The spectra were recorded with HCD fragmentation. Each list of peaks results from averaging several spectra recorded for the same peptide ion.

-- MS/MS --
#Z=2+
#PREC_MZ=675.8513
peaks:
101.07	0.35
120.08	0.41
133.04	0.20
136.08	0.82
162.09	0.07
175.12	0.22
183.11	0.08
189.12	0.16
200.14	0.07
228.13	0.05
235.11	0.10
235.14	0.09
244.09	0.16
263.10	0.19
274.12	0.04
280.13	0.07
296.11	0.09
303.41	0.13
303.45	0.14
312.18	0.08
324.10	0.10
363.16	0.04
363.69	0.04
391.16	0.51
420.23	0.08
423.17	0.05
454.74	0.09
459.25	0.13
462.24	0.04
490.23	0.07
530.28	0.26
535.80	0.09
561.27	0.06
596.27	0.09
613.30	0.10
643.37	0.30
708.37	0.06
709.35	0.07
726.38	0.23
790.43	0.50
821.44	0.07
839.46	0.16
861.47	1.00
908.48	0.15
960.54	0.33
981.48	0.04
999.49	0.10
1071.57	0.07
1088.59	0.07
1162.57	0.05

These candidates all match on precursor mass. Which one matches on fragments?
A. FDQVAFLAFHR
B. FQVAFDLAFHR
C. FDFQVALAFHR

A (FDQVAFLAFHR).

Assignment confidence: 0.99
Explained peaks: imm Q at 101.07, imm F at 120.08, y1 at 175.12, int QV-CO at 200.14, int QV at 228.13, a2 at 235.11, int DQ at 244.09, b2 at 263.10, y2 at 312.18, a3 at 363.16, b3 at 391.16, y3 at 459.25, a4 at 462.24, b4 at 490.23, y4 at 530.28, b5 at 561.27, y5 at 643.37, y6 at 790.43, y7 at 861.47, y8 at 960.54, y9-NH3 at 1071.57, y9 at 1088.59